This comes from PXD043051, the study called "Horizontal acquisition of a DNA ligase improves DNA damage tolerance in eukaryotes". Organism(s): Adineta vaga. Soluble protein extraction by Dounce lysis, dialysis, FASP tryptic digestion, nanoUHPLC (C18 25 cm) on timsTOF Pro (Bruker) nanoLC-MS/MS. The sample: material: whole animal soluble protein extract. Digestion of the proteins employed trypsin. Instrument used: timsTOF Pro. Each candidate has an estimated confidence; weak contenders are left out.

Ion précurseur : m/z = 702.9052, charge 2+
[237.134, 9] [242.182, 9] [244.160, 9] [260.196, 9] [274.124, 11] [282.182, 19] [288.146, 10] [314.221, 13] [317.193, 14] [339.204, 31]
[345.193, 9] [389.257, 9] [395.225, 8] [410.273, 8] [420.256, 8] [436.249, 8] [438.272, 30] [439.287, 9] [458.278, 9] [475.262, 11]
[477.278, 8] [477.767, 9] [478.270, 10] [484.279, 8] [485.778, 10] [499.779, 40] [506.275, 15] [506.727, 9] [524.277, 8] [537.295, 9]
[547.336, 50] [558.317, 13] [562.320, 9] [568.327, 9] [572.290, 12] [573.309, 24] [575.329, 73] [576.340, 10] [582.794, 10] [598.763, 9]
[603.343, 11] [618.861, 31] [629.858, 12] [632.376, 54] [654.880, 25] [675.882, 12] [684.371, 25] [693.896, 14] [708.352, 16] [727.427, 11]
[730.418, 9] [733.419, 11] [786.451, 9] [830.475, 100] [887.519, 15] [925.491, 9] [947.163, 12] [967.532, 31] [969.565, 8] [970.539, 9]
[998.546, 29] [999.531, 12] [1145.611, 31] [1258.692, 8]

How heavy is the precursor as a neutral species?
1403.796 Da, which is the difference m/z − 1.00728 multiplied by 2.

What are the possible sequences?
PALGVHPTPQFIK - almost certain

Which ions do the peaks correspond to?
237.134 int(VH); 260.196 y2; 282.182 b3; 339.204 b4; 389.257 y3-18; 420.256 b5-18; 438.272 b5; 475.262 y8-18^2+; 484.279 y8^2+; 499.779 b10^2+; 547.336 a6; 562.320 y10^2+; 573.309 b11^2+; 575.329 b6; 618.861 y11^2+; 629.858 b12^2+; 632.376 y5; 684.371 int(PTPQFI); 693.896 parent-18^2+; 733.419 y6; 830.475 y7; 967.532 y8; 998.546 b10; 1145.611 b11; 1258.692 b12

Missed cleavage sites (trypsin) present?
No missed cleavages.

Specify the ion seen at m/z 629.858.
At m/z 629.858: b12^2+, corresponding to the first 12 residues (PALGVHPTPQFI), charge 2+.

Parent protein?
(S)-3-amino-2-methylpropionate transaminase (EDS130_LOCUS742, A0A813MW32, Adineta ricciae), residues 133 to 145; it is shared, with other genes numbering 14.

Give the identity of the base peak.
m/z 830.475 represents y7, namely the last 7 residues (PTPQFIK), charge 1+.